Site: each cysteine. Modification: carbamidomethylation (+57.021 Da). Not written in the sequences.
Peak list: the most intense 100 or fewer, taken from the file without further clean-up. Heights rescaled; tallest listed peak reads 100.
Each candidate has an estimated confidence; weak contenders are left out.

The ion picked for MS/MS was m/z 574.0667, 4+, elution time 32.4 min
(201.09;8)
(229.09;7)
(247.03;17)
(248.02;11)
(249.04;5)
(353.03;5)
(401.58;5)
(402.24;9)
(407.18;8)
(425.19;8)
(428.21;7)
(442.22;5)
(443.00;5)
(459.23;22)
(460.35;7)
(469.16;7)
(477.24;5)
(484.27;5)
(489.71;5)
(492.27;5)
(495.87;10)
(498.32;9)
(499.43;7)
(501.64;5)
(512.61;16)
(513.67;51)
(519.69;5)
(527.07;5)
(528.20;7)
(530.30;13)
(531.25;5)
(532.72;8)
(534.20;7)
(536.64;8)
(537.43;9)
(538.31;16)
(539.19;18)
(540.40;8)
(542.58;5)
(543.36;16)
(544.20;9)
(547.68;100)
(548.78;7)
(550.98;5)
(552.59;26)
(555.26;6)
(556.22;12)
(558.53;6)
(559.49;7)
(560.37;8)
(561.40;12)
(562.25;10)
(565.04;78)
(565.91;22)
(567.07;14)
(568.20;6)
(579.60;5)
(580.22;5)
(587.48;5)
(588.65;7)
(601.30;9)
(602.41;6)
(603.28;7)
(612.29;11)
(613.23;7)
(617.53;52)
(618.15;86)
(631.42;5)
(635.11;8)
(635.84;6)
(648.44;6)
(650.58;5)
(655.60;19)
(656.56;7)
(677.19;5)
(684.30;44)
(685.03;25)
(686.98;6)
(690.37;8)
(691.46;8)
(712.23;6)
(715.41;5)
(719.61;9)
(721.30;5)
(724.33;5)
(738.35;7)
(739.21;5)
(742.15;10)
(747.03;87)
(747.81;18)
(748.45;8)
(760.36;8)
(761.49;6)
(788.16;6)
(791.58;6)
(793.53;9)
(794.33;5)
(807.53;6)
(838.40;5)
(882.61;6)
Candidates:
1. GAVVAAGSVVTEDIPAGVVAAGSPAK - 90%
Modifications: none | Chemical formula: C100H169N27O34 | Mass error: +2.3 ppm | Bonds covered: 8 of 25 | Protein match: 2,3,4,5-tetrahydropyridine-2,6-dicarboxylate N-acetyltransferase (dapH, A0AAC9QU90) | Residues: 197-222 | Measured neutral mass: 2292.238 Da | Order not shown by the fragments: G1-V10, E12-P15, G17-V19, S23-K26
What each peak is: 201.09 y2-NH3, 402.24 y4, 459.23 y5, 460.35 y5 M+1, 498.32 a7, 530.30 y6, 531.25 y6 M+1, 601.30 y7, 684.30 b15++, 691.46 y15++, 719.61 b16++, 742.15 y16++, 793.53 b10-H2O

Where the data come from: The sample was prepared from Eubacterium limosum. Experimental condition: strain: ATCC 8486; genome: CP019962.1; material: cells; treatment: gamma-butyrobetaine as growth substrate; dose: 50 mM; medium: defined anaerobic low salt medium. The sample was digested using trypsin. Instrument: Orbitrap Fusion. Low-resolution MS/MS; allow 0.5 m/z on fragment masses.